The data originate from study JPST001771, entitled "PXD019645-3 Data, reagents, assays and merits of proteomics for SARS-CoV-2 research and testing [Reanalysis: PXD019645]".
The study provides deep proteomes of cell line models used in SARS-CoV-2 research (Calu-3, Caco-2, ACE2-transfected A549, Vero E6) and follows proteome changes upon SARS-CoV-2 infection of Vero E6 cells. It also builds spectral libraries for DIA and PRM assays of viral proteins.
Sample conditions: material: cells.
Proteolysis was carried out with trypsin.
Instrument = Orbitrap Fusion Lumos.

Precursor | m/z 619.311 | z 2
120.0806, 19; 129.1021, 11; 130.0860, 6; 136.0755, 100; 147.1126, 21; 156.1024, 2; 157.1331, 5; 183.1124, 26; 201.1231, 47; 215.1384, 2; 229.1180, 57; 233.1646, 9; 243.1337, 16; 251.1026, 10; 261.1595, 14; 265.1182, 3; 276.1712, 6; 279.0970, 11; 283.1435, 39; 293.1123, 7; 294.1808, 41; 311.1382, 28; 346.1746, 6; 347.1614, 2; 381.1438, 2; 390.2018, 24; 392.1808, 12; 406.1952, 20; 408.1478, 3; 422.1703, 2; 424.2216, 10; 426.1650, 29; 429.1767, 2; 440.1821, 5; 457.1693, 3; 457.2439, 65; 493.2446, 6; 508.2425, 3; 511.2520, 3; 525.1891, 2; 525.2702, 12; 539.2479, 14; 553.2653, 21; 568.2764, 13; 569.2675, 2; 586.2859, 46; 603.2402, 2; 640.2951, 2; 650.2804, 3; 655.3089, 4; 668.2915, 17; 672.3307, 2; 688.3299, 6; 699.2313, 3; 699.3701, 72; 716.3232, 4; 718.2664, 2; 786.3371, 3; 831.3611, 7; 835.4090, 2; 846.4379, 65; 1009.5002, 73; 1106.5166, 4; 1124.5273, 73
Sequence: IDYFLEYFK
P(correct): 99%
Other candidates: none close
Modified residues: none | Molecular formula: C63H84N10O16 | Monoisotopic mass: 1236.6067 Da | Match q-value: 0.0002 | Order not fixed by the main ion series: none
Peaks accounted for:
ion	m/z
y1	147.1126
y2	294.1808
y3	457.2439
y4	586.2859
y5	699.3701
y6	846.4379
y7	1009.5002
y8	1124.5273
b2	229.1180
b3	392.1808
b4	539.2479
y1-H2O	129.1021
y1-NH3	130.0860
y2-H2O	276.1712
y4-H2O	568.2764
y8-H2O	1106.5166
a2	201.1231
a4	511.2520
LE-CO internal	215.1384
FL-CO internal	233.1646
LE internal	243.1337
DY-CO internal	251.1026
FL internal	261.1595
EY-CO internal	265.1182
DY internal	279.0970
YF-CO internal	283.1435
EY internal	293.1123
YF internal	311.1382
FLE internal	390.2018
LEY internal	406.1952
EYF-H2O internal	422.1703
YFL internal	424.2216
DYF internal	426.1650
EYF internal	440.1821
YFLE internal	553.2653
imm(F)	120.0806
imm(Y)	136.0755